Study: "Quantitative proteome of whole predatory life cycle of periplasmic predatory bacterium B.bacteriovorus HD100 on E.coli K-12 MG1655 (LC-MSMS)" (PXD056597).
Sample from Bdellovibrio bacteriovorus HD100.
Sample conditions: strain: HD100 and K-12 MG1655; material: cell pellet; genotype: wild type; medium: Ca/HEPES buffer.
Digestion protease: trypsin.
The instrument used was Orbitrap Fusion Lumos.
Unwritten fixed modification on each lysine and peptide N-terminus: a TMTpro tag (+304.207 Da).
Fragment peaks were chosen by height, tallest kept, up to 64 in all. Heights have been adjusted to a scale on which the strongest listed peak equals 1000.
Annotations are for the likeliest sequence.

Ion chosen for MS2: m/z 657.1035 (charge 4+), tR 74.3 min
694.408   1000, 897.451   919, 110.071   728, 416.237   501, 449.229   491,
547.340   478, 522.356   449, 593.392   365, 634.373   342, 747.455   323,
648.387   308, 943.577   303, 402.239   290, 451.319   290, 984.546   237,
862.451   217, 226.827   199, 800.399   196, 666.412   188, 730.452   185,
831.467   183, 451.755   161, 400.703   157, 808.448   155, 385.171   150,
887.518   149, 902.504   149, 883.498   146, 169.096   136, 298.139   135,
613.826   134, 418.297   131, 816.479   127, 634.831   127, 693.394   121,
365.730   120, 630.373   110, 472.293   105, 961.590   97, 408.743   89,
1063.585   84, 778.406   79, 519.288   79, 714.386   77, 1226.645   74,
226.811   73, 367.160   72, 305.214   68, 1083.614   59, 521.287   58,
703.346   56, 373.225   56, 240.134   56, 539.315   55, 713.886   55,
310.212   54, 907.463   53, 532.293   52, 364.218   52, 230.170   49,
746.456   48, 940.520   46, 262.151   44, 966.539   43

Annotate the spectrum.
m/z 694.408: b3
m/z 110.071: H immonium
m/z 416.237: b4^2+
m/z 547.340: b2
m/z 522.356: y2
m/z 593.392: y3
m/z 451.319: y1
m/z 862.451: y13^2+
m/z 666.412: a3
m/z 730.452: y4
m/z 831.467: b4
m/z 451.755: b5^2+
m/z 385.171: internal PAES
m/z 902.504: b5
m/z 169.096: internal AP
m/z 298.139: internal PAE
m/z 613.826: y8^2+
m/z 418.297: b1
m/z 634.831: b9-H2O^2+
m/z 365.730: y4^2+
m/z 1063.585: y7
m/z 778.406: y11^2+
m/z 714.386: y10^2+ iso1
m/z 1226.645: y8
m/z 305.214: intact tag
m/z 240.134: internal APA
m/z 713.886: y10^2+
m/z 532.293: y7^2+

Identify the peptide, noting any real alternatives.
LEFHAPAESIYGFEHAAK (very high)
Likely interfering peptide: ESILLTIPPGSQAGQR, 3+, precursor 657.71. Ions: b2 521.287, b3 634.373, y7 703.346, b4 747.455, y8 800.399, y9 897.451, b6 961.590